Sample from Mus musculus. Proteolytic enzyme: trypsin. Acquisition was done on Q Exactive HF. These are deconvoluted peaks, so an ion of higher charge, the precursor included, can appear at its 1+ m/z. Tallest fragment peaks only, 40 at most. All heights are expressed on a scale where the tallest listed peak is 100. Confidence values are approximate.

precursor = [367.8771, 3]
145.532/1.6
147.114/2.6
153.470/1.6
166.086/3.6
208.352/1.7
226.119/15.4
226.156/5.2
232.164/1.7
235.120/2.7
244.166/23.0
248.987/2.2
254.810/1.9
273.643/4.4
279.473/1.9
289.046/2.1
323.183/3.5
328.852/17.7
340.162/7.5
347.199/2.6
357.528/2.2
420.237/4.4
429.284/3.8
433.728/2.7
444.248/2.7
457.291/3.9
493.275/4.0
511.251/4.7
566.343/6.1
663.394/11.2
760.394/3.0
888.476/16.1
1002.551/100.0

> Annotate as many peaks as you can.
- 147.114: y1
- 244.166: y2
- 429.284: y4
- 566.343: y5
- 663.394: y6
- 1002.551: y9
- 226.156: y2-H2O
- 888.476: y8-NH3
- 226.119: internal PQ
- 235.120: internal PH
- 323.183: internal HGK
- 340.162: internal PQN
- 420.237: internal PHGK

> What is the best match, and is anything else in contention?
VPQNPHGKPK, very high, 99%

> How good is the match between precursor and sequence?
Computed m/z 367.8770, giving +0.4 ppm error.

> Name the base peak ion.
The peak at m/z 1002.551 is the ion y9, which here means the last 9 residues (PQNPHGKPK), charge 1+.

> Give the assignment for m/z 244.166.
The ion y2 gives the peak at m/z 244.166; it corresponds to the last 2 residues (PK), charge 1+.